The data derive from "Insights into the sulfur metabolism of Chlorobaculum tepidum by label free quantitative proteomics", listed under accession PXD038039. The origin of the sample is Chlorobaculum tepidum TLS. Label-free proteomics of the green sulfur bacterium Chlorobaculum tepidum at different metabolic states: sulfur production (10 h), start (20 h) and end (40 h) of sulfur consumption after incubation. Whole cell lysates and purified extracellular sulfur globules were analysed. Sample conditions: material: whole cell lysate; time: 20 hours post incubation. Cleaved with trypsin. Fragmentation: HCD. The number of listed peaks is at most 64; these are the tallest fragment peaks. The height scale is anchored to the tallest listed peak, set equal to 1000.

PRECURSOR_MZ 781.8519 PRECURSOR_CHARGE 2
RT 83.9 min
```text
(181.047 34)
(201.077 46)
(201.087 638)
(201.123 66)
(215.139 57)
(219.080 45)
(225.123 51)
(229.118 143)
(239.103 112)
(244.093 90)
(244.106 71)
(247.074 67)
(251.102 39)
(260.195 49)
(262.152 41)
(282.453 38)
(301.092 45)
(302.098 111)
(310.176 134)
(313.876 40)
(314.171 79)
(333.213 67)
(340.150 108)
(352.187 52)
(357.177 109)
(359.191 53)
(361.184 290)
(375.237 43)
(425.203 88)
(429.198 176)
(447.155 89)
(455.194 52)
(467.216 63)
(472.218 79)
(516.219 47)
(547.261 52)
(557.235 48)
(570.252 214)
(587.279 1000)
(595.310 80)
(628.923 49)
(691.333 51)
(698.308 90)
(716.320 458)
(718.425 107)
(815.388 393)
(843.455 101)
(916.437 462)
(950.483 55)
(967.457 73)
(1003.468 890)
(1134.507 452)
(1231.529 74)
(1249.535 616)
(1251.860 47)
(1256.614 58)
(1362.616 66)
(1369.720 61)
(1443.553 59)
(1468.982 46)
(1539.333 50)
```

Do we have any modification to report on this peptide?
None.

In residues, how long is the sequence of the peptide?
The peptide has 14 residues.

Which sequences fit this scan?
AEIDMSTVEPEGER
Confidence: 0.99
Not ruled out: none

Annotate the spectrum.
201.087 b_2+, 201.123 int(TV), 219.080 int(MS), 229.118 int(ID), 247.074 int(DM), 314.171 b_3+, 361.184 y_3+, 429.198 b_4+, 472.218 y_4-H2O+, 570.252 y_5-NH3+, 587.279 y_5+, 698.308 y_6-H2O+, 716.320 y_6+, 815.388 y_7+, 916.437 y_8+, 1003.468 y_9+, 1134.507 y_10+, 1231.529 y_11-H2O+, 1249.535 y_11+, 1362.616 y_12+

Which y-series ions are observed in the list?
y3, y5, y6, y7, y8, y9, y10, y11 and y12.